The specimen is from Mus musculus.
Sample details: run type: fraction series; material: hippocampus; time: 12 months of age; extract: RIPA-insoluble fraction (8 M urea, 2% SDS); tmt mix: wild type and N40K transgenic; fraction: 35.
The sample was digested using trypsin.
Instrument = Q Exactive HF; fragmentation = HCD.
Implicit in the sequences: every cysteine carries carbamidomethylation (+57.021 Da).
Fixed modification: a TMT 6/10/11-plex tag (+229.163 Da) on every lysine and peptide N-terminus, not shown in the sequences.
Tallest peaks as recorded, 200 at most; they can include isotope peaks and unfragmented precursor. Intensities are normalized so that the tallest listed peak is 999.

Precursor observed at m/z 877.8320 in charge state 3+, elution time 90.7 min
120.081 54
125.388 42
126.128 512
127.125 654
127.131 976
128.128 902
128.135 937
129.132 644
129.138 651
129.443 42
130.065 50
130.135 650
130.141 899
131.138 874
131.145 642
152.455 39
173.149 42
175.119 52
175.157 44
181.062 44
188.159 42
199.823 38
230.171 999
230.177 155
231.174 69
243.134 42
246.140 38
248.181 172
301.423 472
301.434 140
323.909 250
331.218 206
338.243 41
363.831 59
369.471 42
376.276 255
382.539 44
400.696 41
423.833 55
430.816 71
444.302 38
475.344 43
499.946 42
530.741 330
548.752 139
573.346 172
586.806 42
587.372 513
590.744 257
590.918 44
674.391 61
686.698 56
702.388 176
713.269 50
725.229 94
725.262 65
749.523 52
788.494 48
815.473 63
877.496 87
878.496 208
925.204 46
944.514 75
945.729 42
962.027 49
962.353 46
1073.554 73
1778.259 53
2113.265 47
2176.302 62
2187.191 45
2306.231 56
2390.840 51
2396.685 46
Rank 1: TLEELEELGKEDSLPNK (confidence 0.99)
Modifications: only the fixed ones
Theoretical neutral mass: 2630.4623 Da
Error: +4.5 ppm
Explained intensity: 72%
Backbone bonds with an ion: 9 of 16
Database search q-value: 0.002
Protein: U3 small nucleolar RNA-associated protein 14 homolog A (Utp14a, Q640M1)
Stretches of unproven order: L8-L14, P15-N16
Identified fragments:
y(1) 376.28
y(3) 587.37
b(1) 331.22
b(2) 444.30
b(3) 573.35
b(4) 702.39
b(5) 815.47
b(6) 944.51
b(7) 1073.55
a(4) 674.39
tag ion 230.17
reporter 126.13
reporter 127.13
reporter 127.13
reporter 128.13
reporter 128.14
reporter 129.13
reporter 129.14
reporter 130.14
reporter 130.14
reporter 131.14
reporter 131.15
tag ion isotope 231.17